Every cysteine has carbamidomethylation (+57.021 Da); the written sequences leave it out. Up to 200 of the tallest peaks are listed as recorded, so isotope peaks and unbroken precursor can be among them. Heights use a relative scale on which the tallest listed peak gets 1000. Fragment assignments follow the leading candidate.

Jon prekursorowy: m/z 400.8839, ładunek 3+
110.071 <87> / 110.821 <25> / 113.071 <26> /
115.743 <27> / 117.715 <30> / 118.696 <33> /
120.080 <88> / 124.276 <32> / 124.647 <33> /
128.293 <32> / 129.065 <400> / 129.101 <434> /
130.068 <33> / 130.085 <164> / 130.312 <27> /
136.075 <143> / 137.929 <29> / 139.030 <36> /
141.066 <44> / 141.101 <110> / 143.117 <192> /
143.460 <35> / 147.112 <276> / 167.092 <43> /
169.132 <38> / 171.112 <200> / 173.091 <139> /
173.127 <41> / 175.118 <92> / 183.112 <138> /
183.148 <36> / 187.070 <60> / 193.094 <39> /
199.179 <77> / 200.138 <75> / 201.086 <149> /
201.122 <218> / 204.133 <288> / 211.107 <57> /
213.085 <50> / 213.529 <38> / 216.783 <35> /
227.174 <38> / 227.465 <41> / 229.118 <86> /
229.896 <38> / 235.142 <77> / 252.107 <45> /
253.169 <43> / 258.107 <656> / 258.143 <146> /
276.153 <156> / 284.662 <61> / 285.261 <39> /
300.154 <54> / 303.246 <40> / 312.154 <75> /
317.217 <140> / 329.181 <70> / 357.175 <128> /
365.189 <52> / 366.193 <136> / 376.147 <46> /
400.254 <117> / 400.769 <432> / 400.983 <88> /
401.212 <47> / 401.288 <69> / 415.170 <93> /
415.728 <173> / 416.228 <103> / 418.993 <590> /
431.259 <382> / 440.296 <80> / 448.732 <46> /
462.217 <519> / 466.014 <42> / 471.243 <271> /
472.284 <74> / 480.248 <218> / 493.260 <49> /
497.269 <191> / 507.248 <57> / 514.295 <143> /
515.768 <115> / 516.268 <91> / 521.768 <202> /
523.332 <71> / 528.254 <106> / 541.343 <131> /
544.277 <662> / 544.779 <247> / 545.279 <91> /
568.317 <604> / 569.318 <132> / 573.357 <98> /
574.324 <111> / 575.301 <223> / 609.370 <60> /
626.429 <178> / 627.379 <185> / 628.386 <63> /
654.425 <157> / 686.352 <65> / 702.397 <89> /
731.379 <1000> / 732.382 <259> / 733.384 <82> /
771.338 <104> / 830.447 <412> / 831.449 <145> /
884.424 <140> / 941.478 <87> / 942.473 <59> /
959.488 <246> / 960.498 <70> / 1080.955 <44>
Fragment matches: no ion series assigned
Candidate: no confident match
Measured neutral mass: 1199.630 Da

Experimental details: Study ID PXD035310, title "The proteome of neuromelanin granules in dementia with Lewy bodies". The sample is from Homo sapiens. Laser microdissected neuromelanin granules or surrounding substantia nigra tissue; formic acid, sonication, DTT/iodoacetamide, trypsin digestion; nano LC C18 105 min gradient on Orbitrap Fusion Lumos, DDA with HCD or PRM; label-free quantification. Proteolysis: trypsin. Measured on Orbitrap Fusion Lumos (HCD).